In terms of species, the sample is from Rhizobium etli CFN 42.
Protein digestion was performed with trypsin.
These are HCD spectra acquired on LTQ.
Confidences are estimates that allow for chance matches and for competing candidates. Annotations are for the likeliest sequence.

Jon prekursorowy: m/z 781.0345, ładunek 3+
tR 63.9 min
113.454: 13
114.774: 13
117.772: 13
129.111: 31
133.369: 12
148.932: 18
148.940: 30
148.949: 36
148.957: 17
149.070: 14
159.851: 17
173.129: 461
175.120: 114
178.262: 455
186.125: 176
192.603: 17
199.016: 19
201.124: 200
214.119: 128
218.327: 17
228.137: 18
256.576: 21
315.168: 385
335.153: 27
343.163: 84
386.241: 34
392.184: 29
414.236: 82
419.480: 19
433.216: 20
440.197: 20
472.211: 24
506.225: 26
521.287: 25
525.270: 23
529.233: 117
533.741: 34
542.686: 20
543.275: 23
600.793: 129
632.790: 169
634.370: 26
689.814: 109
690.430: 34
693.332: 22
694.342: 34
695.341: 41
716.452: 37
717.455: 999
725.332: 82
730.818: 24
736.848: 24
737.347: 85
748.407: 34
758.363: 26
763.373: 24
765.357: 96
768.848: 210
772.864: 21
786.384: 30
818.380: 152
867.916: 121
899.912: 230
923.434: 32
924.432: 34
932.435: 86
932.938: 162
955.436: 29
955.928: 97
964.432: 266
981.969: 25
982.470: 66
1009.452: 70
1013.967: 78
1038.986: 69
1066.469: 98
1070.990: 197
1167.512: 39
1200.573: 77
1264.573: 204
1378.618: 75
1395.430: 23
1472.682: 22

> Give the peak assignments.
ion	m/z
a(2)	173.129
y(1)	175.120
int VN-CO	186.125
b(2)	201.124
int VN	214.119
b(3)	315.168
y(2)	335.153
int NVE	343.163
a(4)	386.241
int VEY	392.184
b(4)	414.236
y(3)	472.211
int NVEY	506.225
b(5)-H2O	525.270
y(4)	529.233
y(9) 2+	533.741
b(5)	543.275
y(11)-CH4SO 2+	600.793
y(11) 2+	632.790
y(12) 2+	689.814
y(13)-CH4SO 2+	693.332
y(13) 2+	725.332
y(14)-CH4SO 2+	736.848
y(6)	765.357
y(14) 2+	768.848
y(15)-CH4SO 2+	786.384
y(15) 2+	818.380
y(16)-CH4SO 2+	867.916
y(16) 2+	899.912
y(17)-CH4SO 2+	932.435
y(17)-CH4SO 2+ 13C	932.938
y(17)-H2O 2+	955.436
y(17)-NH3 2+	955.928
y(17) 2+	964.432
y(18)-CH4SO 2+	981.969
y(8)	1009.452
y(18) 2+	1013.967
y(19)-CH4SO 2+	1038.986
y(9)	1066.469
y(19) 2+	1070.990
y(10)	1167.512
y(11)-CH4SO	1200.573
y(11)	1264.573
y(12)	1378.618
y(14)-CH4SO	1472.682

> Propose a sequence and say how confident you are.
1. TVNVEYVSANPTGPM(+15.99)HVGHC(+57.02)R | 99%